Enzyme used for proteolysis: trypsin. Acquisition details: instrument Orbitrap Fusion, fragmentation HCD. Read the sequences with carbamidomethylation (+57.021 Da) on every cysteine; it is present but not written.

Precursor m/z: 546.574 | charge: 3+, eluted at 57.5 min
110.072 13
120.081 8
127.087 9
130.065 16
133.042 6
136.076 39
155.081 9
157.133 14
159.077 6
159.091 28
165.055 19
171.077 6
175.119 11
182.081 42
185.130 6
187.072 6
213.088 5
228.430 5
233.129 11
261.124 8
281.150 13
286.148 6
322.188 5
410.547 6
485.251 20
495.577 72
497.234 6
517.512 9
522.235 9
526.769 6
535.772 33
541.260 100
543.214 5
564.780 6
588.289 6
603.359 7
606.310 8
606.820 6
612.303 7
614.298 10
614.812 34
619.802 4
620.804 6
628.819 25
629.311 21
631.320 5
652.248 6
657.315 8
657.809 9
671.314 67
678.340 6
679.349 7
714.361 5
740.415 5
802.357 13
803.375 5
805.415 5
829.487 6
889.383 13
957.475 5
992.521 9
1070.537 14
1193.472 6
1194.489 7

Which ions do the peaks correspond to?
y1 at 175.119 | y2 at 322.188 | y3 at 485.251 | y4 at 614.298 | y5 at 671.314 | y6 at 802.357 | y7 at 889.383 | y10 at 1193.472 | b2 at 185.130 | a2 at 157.133 | imm F at 120.081 | imm C(cam) at 133.042 | imm Y at 136.076

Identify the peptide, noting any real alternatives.
1. LAPYSGCSMGEYFR	0.99

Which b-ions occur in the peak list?
b2.

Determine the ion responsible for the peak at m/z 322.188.
What appears at m/z 322.188 is y2, namely the last 2 residues (FR), charge 1+.

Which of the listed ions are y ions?
y1, y2, y3, y4, y5, y6, y7 and y10.